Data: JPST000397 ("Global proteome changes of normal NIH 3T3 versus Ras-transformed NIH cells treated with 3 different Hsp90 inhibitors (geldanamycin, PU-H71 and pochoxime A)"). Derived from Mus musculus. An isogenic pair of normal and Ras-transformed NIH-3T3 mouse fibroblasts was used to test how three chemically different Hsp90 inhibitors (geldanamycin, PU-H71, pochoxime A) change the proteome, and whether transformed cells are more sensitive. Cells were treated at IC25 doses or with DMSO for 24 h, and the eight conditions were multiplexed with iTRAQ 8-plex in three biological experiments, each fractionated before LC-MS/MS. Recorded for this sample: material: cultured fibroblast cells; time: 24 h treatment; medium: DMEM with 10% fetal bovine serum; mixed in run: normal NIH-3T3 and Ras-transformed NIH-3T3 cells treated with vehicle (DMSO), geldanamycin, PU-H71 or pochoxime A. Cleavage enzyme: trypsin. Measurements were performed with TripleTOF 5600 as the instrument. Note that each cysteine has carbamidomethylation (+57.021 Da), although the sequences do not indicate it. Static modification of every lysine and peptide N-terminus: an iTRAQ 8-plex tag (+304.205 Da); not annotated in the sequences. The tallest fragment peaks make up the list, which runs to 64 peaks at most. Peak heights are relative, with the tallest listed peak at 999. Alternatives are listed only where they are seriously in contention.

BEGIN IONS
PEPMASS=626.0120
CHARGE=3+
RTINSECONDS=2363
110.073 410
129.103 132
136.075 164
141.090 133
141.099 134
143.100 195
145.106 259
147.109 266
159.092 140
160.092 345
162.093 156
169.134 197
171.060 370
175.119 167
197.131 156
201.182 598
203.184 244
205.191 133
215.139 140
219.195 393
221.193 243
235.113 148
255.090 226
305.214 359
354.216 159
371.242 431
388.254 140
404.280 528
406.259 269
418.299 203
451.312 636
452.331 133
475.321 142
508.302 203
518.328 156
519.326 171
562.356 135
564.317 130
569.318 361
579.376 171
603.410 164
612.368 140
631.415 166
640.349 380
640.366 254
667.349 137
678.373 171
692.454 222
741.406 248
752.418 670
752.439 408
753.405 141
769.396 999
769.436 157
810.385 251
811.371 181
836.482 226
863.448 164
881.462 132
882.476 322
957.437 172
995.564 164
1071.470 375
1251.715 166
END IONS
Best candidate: TYAEILEPFHPVR (prob. 99%)
Precursor error: -3.0 ppm
Explained intensity: 36%
Backbone bonds with an ion: 10 of 12
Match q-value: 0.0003
Organism: Mus musculus
Observed mass: 1875.014 Da
Residues whose order the peaks leave open: P8-F9, P11-V12
Ion assignments:
m/z 175.119: y(1) +R
m/z 371.242: y(3) +PV
m/z 508.302: y(4) +H
m/z 752.418: y(6) +PF
m/z 881.462: y(7) +E
m/z 406.259: b(1) +T
m/z 569.318: b(2) +Y
m/z 640.366: b(3) +A
m/z 769.396: b(4) +E
m/z 882.476: b(5) +I
m/z 995.564: b(6) +L
m/z 753.405: b(10)++
m/z 354.216: y(3)-NH3
m/z 863.448: y(7)-H2O
m/z 612.368: a(3)
m/z 741.406: a(4)
m/z 110.073: imm H
m/z 136.075: imm Y
m/z 305.214: whole tag